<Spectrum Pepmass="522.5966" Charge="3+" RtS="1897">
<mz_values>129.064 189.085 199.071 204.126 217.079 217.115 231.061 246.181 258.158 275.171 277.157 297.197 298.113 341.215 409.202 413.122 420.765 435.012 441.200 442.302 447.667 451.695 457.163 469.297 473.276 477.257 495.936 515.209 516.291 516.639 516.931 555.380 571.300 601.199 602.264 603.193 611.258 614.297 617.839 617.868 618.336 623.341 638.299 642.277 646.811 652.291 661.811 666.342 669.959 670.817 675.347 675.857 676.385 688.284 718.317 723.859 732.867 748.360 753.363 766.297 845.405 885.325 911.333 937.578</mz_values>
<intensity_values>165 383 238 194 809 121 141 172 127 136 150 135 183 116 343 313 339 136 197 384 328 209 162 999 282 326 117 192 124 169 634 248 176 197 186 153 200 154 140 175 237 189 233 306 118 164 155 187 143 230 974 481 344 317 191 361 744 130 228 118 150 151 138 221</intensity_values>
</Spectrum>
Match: TDDC(cam)HPWVLPVVK (99%)
Chemical formula: C71H108N18O20S | Error: -1.8 ppm | Matched intensity: 49% | Bonds covered: 9 of 12 | Observed mass: 1564.768 Da | Stretches of unproven order: C4-H5, W7-V8, V12-K13
Assigned peaks:
y2 +VK 246.181
y4 +PV 442.302
y5 +L 555.380
y7++ +WV 420.765
y8 +P 937.578
y8++ 469.297
y10++ +C(cam)H 617.839
y11++ +D 675.347
y12++ +D 732.867
b2 +TD 217.079
b10++ 611.258
y11-H2O++ 666.342
y12-H2O++ 723.859
b2-H2O 199.071
b7-H2O++ 447.667
b10-H2O++ 602.264
a2 189.085
parent-NH3+++ 516.931
int DD 231.061
int DC(cam)H 413.122

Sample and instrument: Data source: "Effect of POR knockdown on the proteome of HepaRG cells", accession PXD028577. In terms of species, the sample is from Homo sapiens. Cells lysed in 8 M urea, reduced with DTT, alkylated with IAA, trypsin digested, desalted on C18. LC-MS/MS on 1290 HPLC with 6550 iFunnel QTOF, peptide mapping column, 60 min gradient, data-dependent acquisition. The sample: strain: HepaRG; material: differentiated HepaRG cells. The sample was digested using trypsin. Acquired on 6550 iFunnel Q-TOF LC/MS.